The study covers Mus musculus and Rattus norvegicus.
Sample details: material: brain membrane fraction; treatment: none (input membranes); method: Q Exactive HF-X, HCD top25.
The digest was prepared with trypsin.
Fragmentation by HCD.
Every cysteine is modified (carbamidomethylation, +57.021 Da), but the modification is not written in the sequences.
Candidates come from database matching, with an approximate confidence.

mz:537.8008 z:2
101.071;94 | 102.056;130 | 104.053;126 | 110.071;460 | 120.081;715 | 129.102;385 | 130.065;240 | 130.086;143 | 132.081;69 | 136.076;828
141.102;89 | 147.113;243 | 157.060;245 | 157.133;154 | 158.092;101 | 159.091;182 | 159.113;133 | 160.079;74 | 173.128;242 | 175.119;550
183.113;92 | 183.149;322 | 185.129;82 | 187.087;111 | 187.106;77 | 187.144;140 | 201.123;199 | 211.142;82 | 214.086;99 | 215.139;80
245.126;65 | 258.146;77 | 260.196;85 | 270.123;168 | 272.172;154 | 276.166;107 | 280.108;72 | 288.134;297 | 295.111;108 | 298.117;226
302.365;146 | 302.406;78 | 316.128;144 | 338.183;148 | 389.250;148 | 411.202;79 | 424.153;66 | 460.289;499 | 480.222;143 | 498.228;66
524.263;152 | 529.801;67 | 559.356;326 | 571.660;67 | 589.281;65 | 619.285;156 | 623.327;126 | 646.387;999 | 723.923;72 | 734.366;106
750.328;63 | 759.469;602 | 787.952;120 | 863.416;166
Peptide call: EWLSVAITR
Chance of being right: 99%
Other candidates: nothing close
PTMs: none
Elemental formula: C49H79N13O14
Monoisotopic mass: 1073.5869 Da
Precursor mass error: +0.1 ppm
Backbone bonds with an ion: 7 of 8
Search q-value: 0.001
Precursor neutral mass: 1073.587 Da
Interpreted peaks: a1 = 102.056; y1-17 = 158.092; immonium W = 159.091; y1 = 175.119; int(SVA) = 258.146; y2 = 276.166; a2 = 288.134; b2-18 = 298.117; b2 = 316.128; y3 = 389.250; b3-18 = 411.202; y4 = 460.289; y5 = 559.356; y6 = 646.387; y7 = 759.469